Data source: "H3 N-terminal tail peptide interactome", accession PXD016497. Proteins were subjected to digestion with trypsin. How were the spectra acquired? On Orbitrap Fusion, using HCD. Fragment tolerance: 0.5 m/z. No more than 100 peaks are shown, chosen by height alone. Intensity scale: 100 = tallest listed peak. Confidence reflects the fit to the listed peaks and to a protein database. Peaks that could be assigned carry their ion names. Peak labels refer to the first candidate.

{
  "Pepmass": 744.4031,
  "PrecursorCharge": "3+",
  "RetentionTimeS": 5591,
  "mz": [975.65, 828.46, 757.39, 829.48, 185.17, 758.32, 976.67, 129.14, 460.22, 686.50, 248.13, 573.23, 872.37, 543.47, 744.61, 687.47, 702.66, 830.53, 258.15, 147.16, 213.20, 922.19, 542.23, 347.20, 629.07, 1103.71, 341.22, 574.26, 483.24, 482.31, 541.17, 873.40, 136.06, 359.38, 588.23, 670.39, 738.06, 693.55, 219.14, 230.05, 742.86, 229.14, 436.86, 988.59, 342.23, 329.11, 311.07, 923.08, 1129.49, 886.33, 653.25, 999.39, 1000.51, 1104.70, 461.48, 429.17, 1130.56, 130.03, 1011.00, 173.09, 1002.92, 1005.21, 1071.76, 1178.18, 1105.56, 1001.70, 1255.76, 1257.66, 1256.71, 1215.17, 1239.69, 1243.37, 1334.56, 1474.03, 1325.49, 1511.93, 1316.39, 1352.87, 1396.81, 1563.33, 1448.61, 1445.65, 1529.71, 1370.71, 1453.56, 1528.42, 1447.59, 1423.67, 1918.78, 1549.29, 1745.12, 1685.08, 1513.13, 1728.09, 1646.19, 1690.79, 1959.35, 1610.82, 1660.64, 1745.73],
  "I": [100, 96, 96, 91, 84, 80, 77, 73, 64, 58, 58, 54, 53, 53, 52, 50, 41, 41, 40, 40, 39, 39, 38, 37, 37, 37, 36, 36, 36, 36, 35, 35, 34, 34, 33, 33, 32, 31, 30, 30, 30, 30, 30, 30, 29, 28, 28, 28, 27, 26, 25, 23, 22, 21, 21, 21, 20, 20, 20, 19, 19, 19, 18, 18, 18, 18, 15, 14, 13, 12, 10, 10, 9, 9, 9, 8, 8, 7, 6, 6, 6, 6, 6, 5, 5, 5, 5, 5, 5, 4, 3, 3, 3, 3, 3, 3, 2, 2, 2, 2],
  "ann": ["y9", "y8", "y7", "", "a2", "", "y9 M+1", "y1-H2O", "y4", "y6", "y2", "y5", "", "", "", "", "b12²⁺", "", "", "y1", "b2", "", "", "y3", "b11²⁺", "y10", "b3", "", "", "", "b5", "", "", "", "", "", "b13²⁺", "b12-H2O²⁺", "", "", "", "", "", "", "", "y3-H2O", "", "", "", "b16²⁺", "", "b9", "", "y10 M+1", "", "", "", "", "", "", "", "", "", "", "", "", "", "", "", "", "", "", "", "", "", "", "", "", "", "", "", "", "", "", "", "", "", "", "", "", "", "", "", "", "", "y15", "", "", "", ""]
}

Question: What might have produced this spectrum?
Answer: VLQEAQTDNEQFAALLLVTK, probability 99%